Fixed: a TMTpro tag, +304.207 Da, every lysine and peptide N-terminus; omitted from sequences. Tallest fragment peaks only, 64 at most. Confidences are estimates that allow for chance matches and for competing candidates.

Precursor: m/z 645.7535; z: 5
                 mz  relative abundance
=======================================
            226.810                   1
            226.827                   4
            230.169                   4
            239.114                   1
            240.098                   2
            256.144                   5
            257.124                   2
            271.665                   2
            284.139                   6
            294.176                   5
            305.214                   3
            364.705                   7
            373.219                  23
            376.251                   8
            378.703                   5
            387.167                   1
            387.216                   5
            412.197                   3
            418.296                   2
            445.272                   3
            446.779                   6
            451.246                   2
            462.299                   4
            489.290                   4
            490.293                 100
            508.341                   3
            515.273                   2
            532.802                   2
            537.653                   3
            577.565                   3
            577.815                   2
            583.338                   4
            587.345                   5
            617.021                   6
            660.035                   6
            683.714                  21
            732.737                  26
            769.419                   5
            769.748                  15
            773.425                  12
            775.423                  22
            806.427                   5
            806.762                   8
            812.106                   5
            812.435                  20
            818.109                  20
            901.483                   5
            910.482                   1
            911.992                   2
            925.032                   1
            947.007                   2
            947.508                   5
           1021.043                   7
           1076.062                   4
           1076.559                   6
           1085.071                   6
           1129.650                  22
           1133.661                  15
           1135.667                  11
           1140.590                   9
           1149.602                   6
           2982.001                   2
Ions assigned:
508.341	y2 +GK
446.779	y5^2+ +RVE
532.802	y7^2+ +GD
537.653	y9^3+ +NK
583.338	y10^3+ +H
925.032	y11^2+ +T
617.021	y11^3+
660.035	y12^3+ +E
683.714	y13^3+ +A
732.737	y14^3+ +F
775.423	y15^3+ +Q
818.109	y16^3+ +Q
376.251	b1 +A
490.293	b2 +N
587.345	b3 +P
773.425	b4 +W
901.483	b5 +Q
462.299	a2
239.114	internal TH
256.144	internal PW-28
257.124	internal QQ
284.139	internal PW
412.197	internal PWQ
305.214	intact tag
Possible identities:
#1 ANPWQQFAETHNKGDRVEGK 99%
Mods: only the fixed ones | Intensity explained: 54% | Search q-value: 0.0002 | Residues whose order the peaks leave open: N12-K13, G14-D15, R16-E18, G19-K20

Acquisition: Protease used: trypsin. Source instrument: Orbitrap Fusion Lumos.